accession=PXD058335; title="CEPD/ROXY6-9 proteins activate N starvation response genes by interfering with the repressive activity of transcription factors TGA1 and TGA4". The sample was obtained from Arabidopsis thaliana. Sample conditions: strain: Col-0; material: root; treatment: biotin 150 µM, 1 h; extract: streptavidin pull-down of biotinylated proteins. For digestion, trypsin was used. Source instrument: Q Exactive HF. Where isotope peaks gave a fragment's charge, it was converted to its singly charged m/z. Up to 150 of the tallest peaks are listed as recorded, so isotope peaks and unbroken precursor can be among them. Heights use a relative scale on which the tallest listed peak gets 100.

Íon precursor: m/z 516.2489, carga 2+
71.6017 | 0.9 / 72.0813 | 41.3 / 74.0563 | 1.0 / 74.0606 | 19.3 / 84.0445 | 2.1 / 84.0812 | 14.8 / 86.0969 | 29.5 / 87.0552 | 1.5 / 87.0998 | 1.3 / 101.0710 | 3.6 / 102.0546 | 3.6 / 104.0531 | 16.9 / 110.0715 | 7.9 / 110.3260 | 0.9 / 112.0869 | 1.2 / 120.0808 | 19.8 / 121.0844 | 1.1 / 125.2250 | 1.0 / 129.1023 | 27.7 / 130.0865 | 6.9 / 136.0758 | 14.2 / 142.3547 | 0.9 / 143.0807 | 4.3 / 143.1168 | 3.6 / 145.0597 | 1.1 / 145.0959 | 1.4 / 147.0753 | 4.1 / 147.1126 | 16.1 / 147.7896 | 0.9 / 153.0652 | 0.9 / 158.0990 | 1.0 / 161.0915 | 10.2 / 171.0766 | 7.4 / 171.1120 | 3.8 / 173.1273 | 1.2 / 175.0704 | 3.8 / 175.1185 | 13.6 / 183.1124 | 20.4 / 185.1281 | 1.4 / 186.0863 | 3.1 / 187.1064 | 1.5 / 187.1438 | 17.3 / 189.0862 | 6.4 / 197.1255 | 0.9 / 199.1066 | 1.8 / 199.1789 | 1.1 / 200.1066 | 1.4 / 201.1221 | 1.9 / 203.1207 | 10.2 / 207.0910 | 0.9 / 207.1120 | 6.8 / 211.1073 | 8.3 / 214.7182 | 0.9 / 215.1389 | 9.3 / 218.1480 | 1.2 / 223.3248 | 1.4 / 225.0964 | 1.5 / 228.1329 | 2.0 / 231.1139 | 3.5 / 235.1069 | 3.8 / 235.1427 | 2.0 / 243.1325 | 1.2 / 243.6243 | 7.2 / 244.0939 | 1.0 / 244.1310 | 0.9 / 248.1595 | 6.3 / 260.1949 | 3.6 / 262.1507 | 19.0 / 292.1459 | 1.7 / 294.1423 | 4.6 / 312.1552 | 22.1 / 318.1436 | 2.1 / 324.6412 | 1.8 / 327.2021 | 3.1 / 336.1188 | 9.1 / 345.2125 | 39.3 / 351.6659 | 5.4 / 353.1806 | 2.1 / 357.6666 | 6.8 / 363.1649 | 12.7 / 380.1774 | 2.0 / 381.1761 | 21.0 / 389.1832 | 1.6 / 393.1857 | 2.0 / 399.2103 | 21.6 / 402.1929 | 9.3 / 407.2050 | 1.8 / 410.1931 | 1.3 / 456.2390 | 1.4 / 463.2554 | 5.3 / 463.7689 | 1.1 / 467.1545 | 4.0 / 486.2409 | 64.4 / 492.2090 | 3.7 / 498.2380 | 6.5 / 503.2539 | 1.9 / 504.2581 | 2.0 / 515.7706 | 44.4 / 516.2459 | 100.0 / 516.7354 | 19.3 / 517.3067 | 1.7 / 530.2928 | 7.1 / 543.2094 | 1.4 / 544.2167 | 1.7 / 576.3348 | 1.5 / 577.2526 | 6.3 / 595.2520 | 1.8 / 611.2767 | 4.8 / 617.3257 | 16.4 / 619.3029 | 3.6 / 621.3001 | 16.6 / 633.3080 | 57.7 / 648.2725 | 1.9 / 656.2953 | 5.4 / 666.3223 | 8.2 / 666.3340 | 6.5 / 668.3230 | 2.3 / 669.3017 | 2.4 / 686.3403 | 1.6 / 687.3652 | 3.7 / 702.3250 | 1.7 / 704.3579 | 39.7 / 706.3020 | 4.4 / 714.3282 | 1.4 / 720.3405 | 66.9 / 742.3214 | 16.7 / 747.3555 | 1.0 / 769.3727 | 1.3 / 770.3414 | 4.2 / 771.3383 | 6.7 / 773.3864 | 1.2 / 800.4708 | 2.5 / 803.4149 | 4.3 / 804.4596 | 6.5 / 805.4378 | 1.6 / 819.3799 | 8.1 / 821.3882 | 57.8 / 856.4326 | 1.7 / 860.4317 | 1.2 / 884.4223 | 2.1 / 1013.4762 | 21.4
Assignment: [Gln->pyro-Glu]-QVTSFSHSR
Confidence: very high, 99%
Mods: cyclisation to pyroglutamate on the N-terminus
Formula: C44H66N14O15
Calculated monoisotopic mass: 1030.4832 Da
Backbone bonds with an ion: 7 of 8
Precursor neutral mass: 1030.483 Da
Stretches of unproven order: Q1-V2
Marked peaks: 72.0813 imm. V; 74.0606 imm. T; 84.0445 a1; 101.0710 imm. Q; 110.0715 imm. H; 112.0869 imm. R-NH3; 120.0808 imm. F; 121.0844 imm. F isotope; 161.0915 internal TS-CO; 171.0766 internal TS-H2O; 173.1273 internal VT-CO; 175.1185 y1; 183.1124 a2; 189.0862 internal TS; 201.1221 internal VT; 207.1120 internal SF-CO; 211.1073 b2; 225.0964 internal SH; 235.1069 internal SF; 243.6243 y4 2+; 262.1507 y2; 294.1423 b3-H2O; 312.1552 b3; 351.6659 y6-H2O 2+; 381.1761 b4-H2O; 399.2103 y3; 402.1929 y7-H2O 2+; 486.2409 y4; 516.2459 precursor 2+; 633.3080 y5; 702.3250 y6-H2O; 720.3405 y6; 770.3414 b7; 821.3882 y7